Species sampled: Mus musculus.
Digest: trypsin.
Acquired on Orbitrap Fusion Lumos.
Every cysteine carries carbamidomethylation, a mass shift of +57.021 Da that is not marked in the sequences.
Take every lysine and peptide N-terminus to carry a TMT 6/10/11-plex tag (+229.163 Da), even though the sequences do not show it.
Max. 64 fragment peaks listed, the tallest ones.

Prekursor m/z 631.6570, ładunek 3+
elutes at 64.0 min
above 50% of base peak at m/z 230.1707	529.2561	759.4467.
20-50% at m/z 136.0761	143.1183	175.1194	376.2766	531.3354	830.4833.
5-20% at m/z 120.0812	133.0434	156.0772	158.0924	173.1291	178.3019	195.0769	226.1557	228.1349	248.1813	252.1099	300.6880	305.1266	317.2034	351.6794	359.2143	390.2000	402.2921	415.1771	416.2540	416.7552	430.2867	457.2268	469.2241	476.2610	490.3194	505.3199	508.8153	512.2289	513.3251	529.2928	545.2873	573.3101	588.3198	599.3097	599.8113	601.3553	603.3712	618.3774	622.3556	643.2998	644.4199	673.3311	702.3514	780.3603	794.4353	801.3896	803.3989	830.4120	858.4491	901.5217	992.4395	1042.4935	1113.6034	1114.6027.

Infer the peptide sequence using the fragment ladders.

The precursor at m/z 631.6570, charge 3+, has a neutral mass of 1891.949 Da.

Here is the y series, read from the C-terminus and starting from water plus a proton (19.018):
y1 175.1194: +156.1016 = R
y 529.2561: +354.1367 = an open gap
y 643.2998: +114.0437 = N
y 780.3603: +137.0605 = H
y 992.4395: +212.0792 = a gap that could be D + P
Subtracting the last y ion from MH+: 900.52 = an open gap

With a proton (1.007) as the starting point, the b ladder from the N-terminus reads:
b1 317.2034: +316.1961 = S with the terminal +229.16
b2 430.2867: +113.0833 = L/I
b3 531.3354: +101.0487 = T
b4 644.4199: +113.0845 = L/I
b5 759.4467: +115.0268 = D
b6 830.4833: +71.0366 = A
b7 901.5217: +71.0384 = A
b9 1113.6034: +212.0817 = a gap that could be D + P

That gives SLTLDAA<212.0817>HN<354.1367>R; these steps do not settle the rest. Mass does not tell L from I, so L stands for either.

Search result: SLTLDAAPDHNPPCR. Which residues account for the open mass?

- PD: calculated 212.080, observed 212.0817
- PPC(cam): calculated 354.136, observed 354.1367
Its calculated mass is 1891.941 Da, and the precursor gives 1891.949.

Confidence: 0.99
Fragment assignments: 175.12 (y1) | 529.26 (y4) | 643.30 (y5) | 780.36 (y6) | 992.44 (y8) | 317.20 (b1) | 430.29 (b2) | 531.34 (b3) | 644.42 (b4) | 759.45 (b5) | 830.48 (b6) | 901.52 (b7) | 1113.60 (b9) | 158.09 (y1-NH3) | 415.18 (y3-NH3) | 512.23 (y4-NH3) | 513.33 (b3-H2O) | 402.29 (a2) | 252.11 (HN internal) | 133.04 (imm(C(cam))) | 230.17 (intact tag) | 1114.60 (b9 13C)